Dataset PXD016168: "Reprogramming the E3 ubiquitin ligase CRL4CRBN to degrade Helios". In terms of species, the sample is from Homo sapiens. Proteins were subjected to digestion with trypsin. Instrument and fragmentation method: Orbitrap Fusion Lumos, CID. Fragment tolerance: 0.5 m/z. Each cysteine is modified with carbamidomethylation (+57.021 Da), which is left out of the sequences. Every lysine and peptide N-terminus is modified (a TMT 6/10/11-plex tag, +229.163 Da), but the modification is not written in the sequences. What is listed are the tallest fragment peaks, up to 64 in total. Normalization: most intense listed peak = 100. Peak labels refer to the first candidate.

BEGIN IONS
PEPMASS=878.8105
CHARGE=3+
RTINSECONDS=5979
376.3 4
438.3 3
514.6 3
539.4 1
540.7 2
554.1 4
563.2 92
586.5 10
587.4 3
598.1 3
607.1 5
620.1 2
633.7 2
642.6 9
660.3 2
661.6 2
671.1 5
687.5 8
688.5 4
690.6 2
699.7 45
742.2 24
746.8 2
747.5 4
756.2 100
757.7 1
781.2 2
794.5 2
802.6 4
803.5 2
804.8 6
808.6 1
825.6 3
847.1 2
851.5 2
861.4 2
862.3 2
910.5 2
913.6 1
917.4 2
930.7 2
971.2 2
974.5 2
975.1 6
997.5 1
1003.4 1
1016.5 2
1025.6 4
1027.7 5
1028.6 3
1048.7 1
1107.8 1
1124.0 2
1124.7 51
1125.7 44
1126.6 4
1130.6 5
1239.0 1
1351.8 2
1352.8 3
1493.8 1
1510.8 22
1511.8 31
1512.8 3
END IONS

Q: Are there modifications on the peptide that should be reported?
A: No.

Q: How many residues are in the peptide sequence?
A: 21 residues in total.

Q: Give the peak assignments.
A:
b13++	756.2
y8++	563.2
y8	1124.7
b12++	699.7
y8 M+1	1125.7
b13	1510.8
y3	586.5
b10++	642.6
y4	687.5
y7	1027.7
b9++	607.1
b11++	671.1
y1	376.3
y5	802.6
y4 M+1	688.5
y3 M+1	587.4
y7++	514.6
y7 M+1	1028.6
y11	1351.8
y5 M+1	803.5
b17++	974.5
b6	910.5

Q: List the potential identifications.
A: DLSDHLSSQAGGLPPQDTPIK 0.99

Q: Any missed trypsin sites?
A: None were missed.

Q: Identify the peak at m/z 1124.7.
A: The ion y8 gives the peak at m/z 1124.7; it corresponds to the last 8 residues (PPQDTPIK), charge 1+.